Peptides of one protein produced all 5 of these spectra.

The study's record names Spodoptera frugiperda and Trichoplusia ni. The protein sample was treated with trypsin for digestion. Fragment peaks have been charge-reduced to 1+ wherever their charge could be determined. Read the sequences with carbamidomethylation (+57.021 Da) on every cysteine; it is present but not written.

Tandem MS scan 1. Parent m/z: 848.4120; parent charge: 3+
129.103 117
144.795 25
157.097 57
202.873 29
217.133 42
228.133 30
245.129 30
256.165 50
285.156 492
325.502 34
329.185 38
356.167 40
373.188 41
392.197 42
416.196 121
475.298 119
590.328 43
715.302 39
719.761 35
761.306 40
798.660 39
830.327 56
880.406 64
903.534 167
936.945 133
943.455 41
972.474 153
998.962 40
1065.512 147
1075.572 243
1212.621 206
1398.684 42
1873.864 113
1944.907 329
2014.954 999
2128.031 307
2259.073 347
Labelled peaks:
y19	2014.954
b3	285.156
y21	2259.073
y20	2128.031
y10	1075.572
y11	1212.621
y8	903.534
y18^2+	972.474
y17^2+	936.945
b4	416.196
y4	475.298
a2	129.103
y16^2+	880.406
b2	157.097
internal-IAA	256.165
y5	590.328
y13	1398.684
internal-QMI	373.188
y19-H2O^2+	998.962
internal-VQ	228.133
Likeliest peptide: GVQMIAALMDDADHGDSLLDATRK 99%

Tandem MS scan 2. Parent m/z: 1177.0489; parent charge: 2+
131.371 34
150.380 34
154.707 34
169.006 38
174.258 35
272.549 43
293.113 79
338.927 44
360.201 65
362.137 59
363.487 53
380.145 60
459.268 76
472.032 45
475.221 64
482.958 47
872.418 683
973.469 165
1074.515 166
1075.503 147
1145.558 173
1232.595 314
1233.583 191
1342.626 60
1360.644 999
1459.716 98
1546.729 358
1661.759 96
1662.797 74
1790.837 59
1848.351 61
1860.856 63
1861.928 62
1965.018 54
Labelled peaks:
y14	1360.644
y8	872.418
y16	1546.729
y12	1232.595
y11	1145.558
y10	1074.515
y9	973.469
y15	1459.716
y17	1661.759
b2	293.113
y4	459.268
y3	360.201
b4-H2O	475.221
y19	1860.856
y14-H2O	1342.626
b3	380.145
b3-H2O	362.137
Likeliest peptide: YESLAQDSVGASATTPNSDVANR 99%

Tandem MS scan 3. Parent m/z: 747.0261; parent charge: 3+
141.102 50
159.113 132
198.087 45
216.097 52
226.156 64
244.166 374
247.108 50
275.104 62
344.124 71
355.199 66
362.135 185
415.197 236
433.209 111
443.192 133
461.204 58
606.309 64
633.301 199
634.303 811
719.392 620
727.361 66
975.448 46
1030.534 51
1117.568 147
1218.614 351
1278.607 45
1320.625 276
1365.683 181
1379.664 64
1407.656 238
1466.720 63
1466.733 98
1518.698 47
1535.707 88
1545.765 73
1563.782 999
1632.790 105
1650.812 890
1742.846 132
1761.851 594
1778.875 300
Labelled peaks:
y13	1563.782
y14	1650.812
y15-NH3	1761.851
y2	244.166
y10	1218.614
y15	1778.875
b3	362.135
y11	1365.683
y9	1117.568
b4-H2O	443.192
a4	433.209
y12	1466.733
y13-H2O	1545.765
b3-H2O	344.124
y6	727.361
y3-H2O	355.199
y2-H2O	226.156
b2	275.104
b4	461.204
internal-QS	216.097
y8	1030.534
a2	247.108
internal-QS-H2O	198.087
Likeliest peptide: [Gln->pyro-Glu]-QYSVQSPTFTSFRPQEEPK 99%

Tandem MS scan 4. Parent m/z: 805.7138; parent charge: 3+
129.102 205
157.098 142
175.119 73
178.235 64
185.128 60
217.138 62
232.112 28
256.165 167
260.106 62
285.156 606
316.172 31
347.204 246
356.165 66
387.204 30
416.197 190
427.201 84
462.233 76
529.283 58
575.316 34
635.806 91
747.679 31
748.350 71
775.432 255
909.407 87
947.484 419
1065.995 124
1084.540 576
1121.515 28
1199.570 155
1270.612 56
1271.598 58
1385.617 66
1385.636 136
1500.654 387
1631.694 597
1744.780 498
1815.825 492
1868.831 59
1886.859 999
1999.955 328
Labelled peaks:
y18	1886.859
b3	285.156
y15	1631.694
y10	1084.540
y16	1744.780
y17	1815.825
y9	947.484
y14	1500.654
y19	1999.955
y7	775.432
y3	347.204
a2	129.102
b4	416.197
internal-IAA	256.165
y11	1199.570
b2	157.098
y13	1385.636
y20^2+	1065.995
y12^2+	635.806
y4	462.233
y1	175.119
internal-QM	260.106
internal-IA	185.128
y18-H2O	1868.831
b5	529.283
y12	1270.612
y5	575.316
internal-MIA	316.172
internal-MIAA	387.204
internal-QM-CO	232.112
y21-NH3^2+	1121.515
Likeliest peptide: GVQMIAALMDDADHGDSLLDATR 99%

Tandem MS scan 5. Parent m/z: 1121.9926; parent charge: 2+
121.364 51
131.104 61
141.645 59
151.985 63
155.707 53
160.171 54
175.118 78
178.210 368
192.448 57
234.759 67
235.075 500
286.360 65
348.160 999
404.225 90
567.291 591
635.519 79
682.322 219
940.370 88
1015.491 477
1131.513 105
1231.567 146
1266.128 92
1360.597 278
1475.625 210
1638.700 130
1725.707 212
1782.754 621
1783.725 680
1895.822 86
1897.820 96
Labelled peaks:
b3	348.160
y15	1782.754
y4	567.291
b2	235.075
y8	1015.491
y11	1360.597
y5	682.322
y14	1725.707
y12	1475.625
y10	1231.567
y13	1638.700
y3	404.225
y16	1895.822
y1	175.118
Likeliest peptide: M[Oxidation]SLIGSYDETDSFVDYQTR 99%

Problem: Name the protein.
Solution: Talin-1 isoform X1 (LOC113499982, A0A7E5W6Y1, Trichoplusia ni).